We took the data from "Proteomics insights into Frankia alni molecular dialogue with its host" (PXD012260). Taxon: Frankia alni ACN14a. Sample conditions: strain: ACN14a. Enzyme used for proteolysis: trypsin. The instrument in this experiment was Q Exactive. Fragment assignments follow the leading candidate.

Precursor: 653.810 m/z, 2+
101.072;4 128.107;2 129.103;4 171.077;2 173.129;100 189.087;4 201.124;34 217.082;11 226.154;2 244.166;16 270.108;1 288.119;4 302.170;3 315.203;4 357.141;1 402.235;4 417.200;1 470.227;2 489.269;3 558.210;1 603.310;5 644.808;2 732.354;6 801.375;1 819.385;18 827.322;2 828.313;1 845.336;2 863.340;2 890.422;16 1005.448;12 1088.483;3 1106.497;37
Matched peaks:
244.166 y2 +PK
315.203 y3 +A
402.235 y4 +S
489.269 y5 +S
603.310 y6 +N
732.354 y7 +E
819.385 y8 +S
890.422 y9 +A
1005.448 y10 +D
1106.497 y11 +T
201.124 b2 +TV
302.170 b3 +T
417.200 b4 +D
129.103 y1-H2O
226.154 y2-H2O
801.375 y8-H2O
1088.483 y11-H2O
470.227 b5-H2O
173.129 a2
644.808 prec-H2O²⁺
189.087 int(TD-CO)
217.082 int(TD)
270.108 int(TDA-H2O)
288.119 int(TDA)
Proposed sequence: TVTDASENSSAPK
Confidence: 99%
Mods: none
Calculated monoisotopic mass: 1305.6048 Da
Share of listed intensity explained: 94%
Backbone bonds with an ion: 10 of 12
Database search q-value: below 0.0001
Protein: Molybdate-binding protein (FRAAL3835, Q0RJ35)
Location: 66-78
Organism: Frankia alni
Stretches of unproven order: T1-V2, P12-K13